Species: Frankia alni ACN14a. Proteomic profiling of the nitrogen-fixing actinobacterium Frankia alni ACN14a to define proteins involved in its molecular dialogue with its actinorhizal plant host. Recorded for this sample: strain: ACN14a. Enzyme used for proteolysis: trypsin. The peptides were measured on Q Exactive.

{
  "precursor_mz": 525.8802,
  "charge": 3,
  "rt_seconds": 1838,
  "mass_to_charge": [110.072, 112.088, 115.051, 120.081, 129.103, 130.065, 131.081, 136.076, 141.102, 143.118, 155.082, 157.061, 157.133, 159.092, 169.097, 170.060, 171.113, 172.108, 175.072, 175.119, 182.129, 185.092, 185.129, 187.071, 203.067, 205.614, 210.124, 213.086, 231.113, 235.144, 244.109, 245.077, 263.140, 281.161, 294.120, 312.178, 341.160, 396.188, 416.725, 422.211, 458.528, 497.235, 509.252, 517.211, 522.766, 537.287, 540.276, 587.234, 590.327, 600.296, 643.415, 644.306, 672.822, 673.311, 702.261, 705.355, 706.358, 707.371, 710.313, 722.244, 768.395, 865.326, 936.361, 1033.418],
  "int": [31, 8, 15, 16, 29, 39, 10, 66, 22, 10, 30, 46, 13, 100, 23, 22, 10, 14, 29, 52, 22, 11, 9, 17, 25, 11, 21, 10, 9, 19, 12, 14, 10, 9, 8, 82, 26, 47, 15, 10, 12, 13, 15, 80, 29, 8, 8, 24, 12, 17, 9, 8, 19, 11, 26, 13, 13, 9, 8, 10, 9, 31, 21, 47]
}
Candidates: {"SDPGWPAYDC[Carbamidomethyl]DHR": 0.99}
Molecular formula: C67H90N20O23S
Precursor error: -1.3 ppm
Bond coverage: 8 of 12
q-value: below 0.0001
Stretches of unproven order: S1-D2, P3-W5, C10-D11
Peak assignments: 110.072 [Imm-H], 112.088 [Imm-R-NH3], 136.076 [Imm-Y], 141.102 [internal PA-CO], 155.082 [internal PG], 159.092 [Imm-W], 169.097 [internal PA], 175.072 [a2], 175.119 [y1], 185.092 [internal DP-CO], 203.067 [b2], 213.086 [internal DP], 244.109 [internal GW], 294.120 [y4^2], 312.178 [y2], 341.160 [internal PGW], 458.528 [y11^3], 509.252 [internal PGWPA], 517.211 [y8^2], 587.234 [y4], 702.261 [y5], 722.244 [internal PAYDC[Carbamidomethyl]D], 865.326 [y6], 936.361 [y7], 1033.418 [y8]